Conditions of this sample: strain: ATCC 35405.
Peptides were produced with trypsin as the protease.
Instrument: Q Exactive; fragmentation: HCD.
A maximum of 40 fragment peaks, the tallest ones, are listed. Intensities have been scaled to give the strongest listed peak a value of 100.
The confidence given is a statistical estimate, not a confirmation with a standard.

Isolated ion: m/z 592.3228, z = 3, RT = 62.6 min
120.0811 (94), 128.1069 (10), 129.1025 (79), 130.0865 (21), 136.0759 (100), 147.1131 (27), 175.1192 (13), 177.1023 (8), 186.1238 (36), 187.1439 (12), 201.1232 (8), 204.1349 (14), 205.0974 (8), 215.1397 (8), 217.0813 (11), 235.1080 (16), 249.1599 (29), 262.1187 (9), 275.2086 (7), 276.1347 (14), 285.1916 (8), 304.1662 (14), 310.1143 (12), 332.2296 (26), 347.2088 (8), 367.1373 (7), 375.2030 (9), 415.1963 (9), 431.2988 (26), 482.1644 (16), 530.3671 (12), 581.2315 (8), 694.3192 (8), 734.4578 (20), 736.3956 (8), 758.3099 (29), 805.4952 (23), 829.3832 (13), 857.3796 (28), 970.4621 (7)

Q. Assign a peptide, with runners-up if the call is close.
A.
#1 YLN[Deamidated]GHGDVIAGFVVGKK, probability 90%

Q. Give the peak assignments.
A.
m/z 120.0811: Imm-F
m/z 129.1025: y1-H2O
m/z 130.0865: y1-NH3
m/z 136.0759: Imm-Y
m/z 147.1131: y1
m/z 177.1023: int(GF-CO)
m/z 186.1238: int(GK)
m/z 205.0974: int(GF)
m/z 249.1599: a2
m/z 275.2086: y2
m/z 276.1347: int(AGF)
m/z 285.1916: int(VGK)
m/z 304.1662: int(GFV)
m/z 310.1143: int(N[Deamidated]GH)
m/z 332.2296: y3
m/z 367.1373: int(N[Deamidated]GHG)
m/z 375.2030: int(AGFV)
m/z 431.2988: y4
m/z 530.3671: y5
m/z 734.4578: y7
m/z 758.3099: b7
m/z 805.4952: y8
m/z 829.3832: a8
m/z 857.3796: b8
m/z 970.4621: b9